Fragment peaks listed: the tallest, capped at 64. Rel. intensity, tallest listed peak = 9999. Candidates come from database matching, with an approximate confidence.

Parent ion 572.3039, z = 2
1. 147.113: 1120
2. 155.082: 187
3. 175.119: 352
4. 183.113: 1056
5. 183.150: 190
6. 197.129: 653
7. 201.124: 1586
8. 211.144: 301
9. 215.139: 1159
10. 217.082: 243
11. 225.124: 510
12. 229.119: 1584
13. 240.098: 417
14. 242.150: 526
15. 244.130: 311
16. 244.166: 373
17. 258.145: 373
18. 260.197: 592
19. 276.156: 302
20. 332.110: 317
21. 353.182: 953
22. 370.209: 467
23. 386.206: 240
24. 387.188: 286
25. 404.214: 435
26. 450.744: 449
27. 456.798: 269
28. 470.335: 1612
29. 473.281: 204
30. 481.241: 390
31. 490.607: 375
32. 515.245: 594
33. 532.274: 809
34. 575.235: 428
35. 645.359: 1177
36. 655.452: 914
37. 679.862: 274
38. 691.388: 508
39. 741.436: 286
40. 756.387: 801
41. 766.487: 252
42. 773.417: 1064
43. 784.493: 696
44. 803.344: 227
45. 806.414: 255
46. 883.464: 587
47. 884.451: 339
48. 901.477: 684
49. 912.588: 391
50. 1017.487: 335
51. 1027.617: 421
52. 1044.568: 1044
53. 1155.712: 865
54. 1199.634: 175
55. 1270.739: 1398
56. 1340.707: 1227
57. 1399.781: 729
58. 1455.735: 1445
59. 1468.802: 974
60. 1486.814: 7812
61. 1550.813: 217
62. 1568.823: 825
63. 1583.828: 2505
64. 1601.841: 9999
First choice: ELQQLQQEK 99%
Monoisotopic mass: 1142.5932 Da | Precursor error: +0.1 ppm | Intensity explained: 21% | Bond coverage: 7 of 8 | Organism: Mus musculus | Observed mass: 1142.593 Da | Order taken from the database: E1-L2
Fragment ions: 147.113 [y1+], 276.156 [y2+], 404.214 [y3+], 532.274 [y4+], 645.359 [y5+], 773.417 [y6+], 901.477 [y7+], 258.145 [y2-H2O+], 386.206 [y3-H2O+], 387.188 [y3-NH3+], 515.245 [y4-NH3+], 756.387 [y6-NH3+], 883.464 [y7-H2O+], 884.451 [y7-NH3+], 225.124 [b2-H2O+], 353.182 [b3-H2O+], 481.241 [b4-H2O+], 215.139 [a2+], 370.209 [LQQ internal]

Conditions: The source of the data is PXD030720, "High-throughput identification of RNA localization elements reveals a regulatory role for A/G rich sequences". Sample from Mus musculus. Sample details: material: RNA pull-down eluate from differentiated neuronal cell lysate; extract: desthiobiotinylated RNA affinity purification. The proteins had been digested by trypsin. What were the spectra measured on? Q Exactive HF. Processing: isotope clusters collapsed and converted to charge 1; other peaks left as measured.